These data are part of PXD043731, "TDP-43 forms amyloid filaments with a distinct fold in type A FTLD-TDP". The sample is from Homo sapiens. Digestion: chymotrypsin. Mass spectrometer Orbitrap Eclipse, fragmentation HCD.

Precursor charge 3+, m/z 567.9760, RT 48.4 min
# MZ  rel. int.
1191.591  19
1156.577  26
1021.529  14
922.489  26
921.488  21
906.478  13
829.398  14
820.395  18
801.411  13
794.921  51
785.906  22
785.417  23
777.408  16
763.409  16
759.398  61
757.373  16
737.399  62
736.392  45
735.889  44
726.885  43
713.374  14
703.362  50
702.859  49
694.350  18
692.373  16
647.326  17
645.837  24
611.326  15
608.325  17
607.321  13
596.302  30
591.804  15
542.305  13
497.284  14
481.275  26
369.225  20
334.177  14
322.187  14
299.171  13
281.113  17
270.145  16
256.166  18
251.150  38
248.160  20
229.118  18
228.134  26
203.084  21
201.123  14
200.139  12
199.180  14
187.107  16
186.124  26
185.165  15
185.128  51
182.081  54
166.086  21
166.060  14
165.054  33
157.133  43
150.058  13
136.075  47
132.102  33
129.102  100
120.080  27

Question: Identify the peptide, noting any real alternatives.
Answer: IALNVDDSRIGQTATK
P(correct): 99%

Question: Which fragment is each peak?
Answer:
129.102 y1-H2O
157.133 a2
185.128 b2
248.160 y2
299.171 int ALN
481.275 y9^2
596.302 y11^2
645.837 y12^2
692.373 b13^2
694.350 y13-NH3^2
702.859 y13^2
703.362 y13^2 isotope
759.398 y14^2
785.906 y15-H2O^2
794.921 y15^2
1191.591 y11